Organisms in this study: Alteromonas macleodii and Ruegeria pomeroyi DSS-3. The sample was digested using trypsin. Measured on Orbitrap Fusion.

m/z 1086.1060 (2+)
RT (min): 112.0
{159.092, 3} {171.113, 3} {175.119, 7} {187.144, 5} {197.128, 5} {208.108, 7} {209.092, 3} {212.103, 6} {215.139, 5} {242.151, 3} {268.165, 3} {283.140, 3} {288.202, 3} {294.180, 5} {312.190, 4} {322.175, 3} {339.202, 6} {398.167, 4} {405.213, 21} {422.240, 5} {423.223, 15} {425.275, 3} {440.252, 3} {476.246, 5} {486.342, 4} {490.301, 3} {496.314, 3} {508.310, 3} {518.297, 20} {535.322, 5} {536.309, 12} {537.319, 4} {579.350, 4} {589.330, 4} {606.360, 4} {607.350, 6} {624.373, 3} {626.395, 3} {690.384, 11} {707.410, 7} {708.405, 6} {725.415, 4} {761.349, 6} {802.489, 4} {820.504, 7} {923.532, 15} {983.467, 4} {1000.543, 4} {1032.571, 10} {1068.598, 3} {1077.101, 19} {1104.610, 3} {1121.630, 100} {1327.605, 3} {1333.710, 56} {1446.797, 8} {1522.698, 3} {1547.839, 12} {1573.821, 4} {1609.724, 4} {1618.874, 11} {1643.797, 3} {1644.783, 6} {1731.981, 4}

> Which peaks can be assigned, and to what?
175.119: y1, 288.202: y2, 486.342: y4, 923.532: y9, 1121.630: y11, 1333.710: y13, 1446.797: y14, 1547.839: y15, 1618.874: y16, 1731.981: y17, 339.202: b3, 440.252: b4, 624.373: b6, 725.415: b7, 1104.610: y11-NH3, 208.108: b2-H2O, 209.092: b2-NH3, 322.175: b3-NH3, 422.240: b4-H2O, 423.223: b4-NH3, 535.322: b5-H2O, 536.309: b5-NH3, 606.360: b6-H2O, 607.350: b6-NH3, 707.410: b7-H2O, 1032.571: b10-H2O, 1077.101: precursor-H2O 2+, 187.144: internal LT-CO, 197.128: internal LT-H2O, 212.103: internal GPG, 215.139: internal LT, 294.180: internal PLT-H2O, 312.190: internal PLT, 425.275: internal PLTL, 496.314: internal PLTLA

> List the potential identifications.
QPLTLATLPDPTPGPGEVVLR - confident, 99%
Likely interfering peptide: LGATTMDRPEWVTANPNADEVYC[Carbamidomethyl]ALTNNK (3+, m/z 1084.51): 171.113: b2, 242.151: b3, 476.246: y4, 589.330: y5, 983.467: y8